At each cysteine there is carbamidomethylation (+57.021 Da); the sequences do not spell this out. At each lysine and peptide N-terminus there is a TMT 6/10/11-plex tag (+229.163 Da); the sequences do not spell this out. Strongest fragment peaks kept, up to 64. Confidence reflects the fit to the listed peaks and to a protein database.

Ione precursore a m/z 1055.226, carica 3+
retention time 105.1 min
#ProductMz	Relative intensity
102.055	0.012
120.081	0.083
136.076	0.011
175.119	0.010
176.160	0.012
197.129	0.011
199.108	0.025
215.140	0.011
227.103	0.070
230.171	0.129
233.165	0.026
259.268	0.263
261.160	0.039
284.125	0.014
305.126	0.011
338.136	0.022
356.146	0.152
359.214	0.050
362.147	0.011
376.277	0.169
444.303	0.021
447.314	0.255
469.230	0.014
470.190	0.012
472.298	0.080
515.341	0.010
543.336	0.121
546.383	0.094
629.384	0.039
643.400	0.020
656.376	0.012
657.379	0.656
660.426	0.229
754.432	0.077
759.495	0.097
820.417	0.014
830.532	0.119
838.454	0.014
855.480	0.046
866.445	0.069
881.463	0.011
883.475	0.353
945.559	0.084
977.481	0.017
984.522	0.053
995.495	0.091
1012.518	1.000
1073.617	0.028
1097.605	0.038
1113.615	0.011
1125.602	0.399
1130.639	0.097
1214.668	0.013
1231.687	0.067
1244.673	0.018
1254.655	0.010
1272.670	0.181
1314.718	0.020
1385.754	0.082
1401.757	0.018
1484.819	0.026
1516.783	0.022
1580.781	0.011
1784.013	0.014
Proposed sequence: EIANPEEIFLVVDSM[Oxidation]TGQDAVNVAK 99%
Molecular formula: C133[13C]8H229N31[15N]2O46S
Intensity explained: 92%
Cleavages seen: 22 of 24
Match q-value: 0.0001
Protein match: Signal recognition particle protein (ffh, P37105)
Species: Bacillus subtilis
Ions assigned: 1012.518 -> b(7)+; 657.379 -> b(4)+; 1125.602 -> b(8)+; 883.475 -> b(6)+; 447.314 -> y(2)+; 660.426 -> y(4)+; 1272.670 -> b(9)+; 376.277 -> y(1)+; 356.146 -> internal PEE; 230.171 -> whole tag; 543.336 -> b(3)+; 830.532 -> y(6)+; 1130.639 -> y(9)+; 759.495 -> y(5)+; 546.383 -> y(3)+; 995.495 -> b(7)-NH3+; 945.559 -> y(7)+; 120.081 -> F immonium; 1385.754 -> b(10)+; 472.298 -> b(2)+; 754.432 -> b(5)+; 227.103 -> internal PE; 866.445 -> b(6)-NH3+; 1231.687 -> y(10)+; 984.522 -> a(7)+; 359.214 -> b(1)+; 855.480 -> a(6)+; 629.384 -> a(4)+; 261.160 -> internal IF; 1097.605 -> a(8)+; 1073.617 -> y(8)+; 233.165 -> internal IF-CO; 1484.819 -> b(11)+; 199.108 -> internal PE-CO; 1516.783 -> y(13)-CH4SO+; 338.136 -> internal PEE-H2O; 444.303 -> a(2)+; 643.400 -> y(4)-NH3+; 1314.718 -> y(11)-CH4SO+; 1401.757 -> y(12)-CH4SO+; 1244.673 -> a(9)+; 469.230 -> internal PEEI; 1214.668 -> y(10)-NH3+; 102.055 -> E immonium; 470.190 -> internal NPEE; 1580.781 -> y(13)+; 1113.615 -> y(9)-NH3+; 1254.655 -> b(9)-H2O+; 515.341 -> a(3)+

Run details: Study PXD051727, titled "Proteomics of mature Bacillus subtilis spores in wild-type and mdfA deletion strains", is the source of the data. organism=Bacillus subtilis PY79. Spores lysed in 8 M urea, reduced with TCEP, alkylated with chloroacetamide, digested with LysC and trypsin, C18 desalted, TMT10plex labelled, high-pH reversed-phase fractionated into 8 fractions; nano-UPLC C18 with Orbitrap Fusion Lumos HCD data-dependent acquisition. The sample: strain: PY79; material: mature spores; extract: high pH reversed-phase peptide fraction; fraction: 3. Cleaved with trypsin.